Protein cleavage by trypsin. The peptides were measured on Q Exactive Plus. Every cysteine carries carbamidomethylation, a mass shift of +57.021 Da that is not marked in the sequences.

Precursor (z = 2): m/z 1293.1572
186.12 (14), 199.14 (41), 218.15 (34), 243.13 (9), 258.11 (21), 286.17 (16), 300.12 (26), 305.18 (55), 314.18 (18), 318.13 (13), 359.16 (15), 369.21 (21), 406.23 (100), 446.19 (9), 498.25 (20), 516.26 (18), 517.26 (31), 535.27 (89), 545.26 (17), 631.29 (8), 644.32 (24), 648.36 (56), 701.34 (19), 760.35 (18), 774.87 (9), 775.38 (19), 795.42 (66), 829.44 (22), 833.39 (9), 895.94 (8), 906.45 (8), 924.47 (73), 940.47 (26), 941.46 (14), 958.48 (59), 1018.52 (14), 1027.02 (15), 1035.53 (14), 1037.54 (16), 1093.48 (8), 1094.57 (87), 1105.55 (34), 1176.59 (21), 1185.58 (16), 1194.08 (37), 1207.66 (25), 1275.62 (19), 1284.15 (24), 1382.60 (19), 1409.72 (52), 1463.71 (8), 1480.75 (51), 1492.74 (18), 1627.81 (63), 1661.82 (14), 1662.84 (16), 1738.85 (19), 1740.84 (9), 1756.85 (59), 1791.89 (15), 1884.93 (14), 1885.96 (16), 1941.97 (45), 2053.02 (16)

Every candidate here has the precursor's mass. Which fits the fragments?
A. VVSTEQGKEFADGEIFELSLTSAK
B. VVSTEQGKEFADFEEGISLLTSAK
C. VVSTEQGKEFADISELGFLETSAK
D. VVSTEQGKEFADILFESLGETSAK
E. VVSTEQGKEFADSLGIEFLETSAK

It's E: VVSTEQGKEFADSLGIEFLETSAK.

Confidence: 99%
Matched peaks:
m/z 406.23: y4
m/z 535.27: y5
m/z 1094.57: y10
m/z 924.47: y8
m/z 795.42: y7
m/z 1627.81: y15
m/z 958.48: b9
m/z 1756.85: y16
m/z 648.36: y6
m/z 305.18: y3
m/z 1409.72: y13
m/z 1480.75: y14
m/z 1941.97: y18
m/z 199.14: b2
m/z 1194.08: y22²⁺
m/z 218.15: y2
m/z 1105.55: b10
m/z 517.26: y5-H2O
m/z 940.47: b9-H2O
m/z 300.12: int. STE-H2O
m/z 1207.66: y11
m/z 644.32: b6
m/z 1284.15: precursor-H2O²⁺
m/z 829.44: b8
m/z 369.21: b4-H2O
m/z 258.11: int. EQ
m/z 1176.59: b11
m/z 498.25: b5-H2O
m/z 701.34: b7
m/z 1738.85: y16-H2O
m/z 516.26: b5
m/z 314.18: int. QGK
m/z 1185.58: y22-NH3²⁺
m/z 1037.54: y9
m/z 2053.02: y19-NH3
m/z 286.17: b3
m/z 359.16: int. TEQ
m/z 1027.02: y19-NH3²⁺
m/z 1884.93: y17
m/z 186.12: int. GK
m/z 1035.53: y19²⁺
m/z 1661.82: b16
m/z 941.46: b9-NH3
m/z 318.13: int. STE
m/z 446.19: int. STEQ
m/z 774.87: b15²⁺
m/z 243.13: int. IE
m/z 1463.71: y14-NH3
m/z 906.45: y8-H2O
m/z 895.94: b17²⁺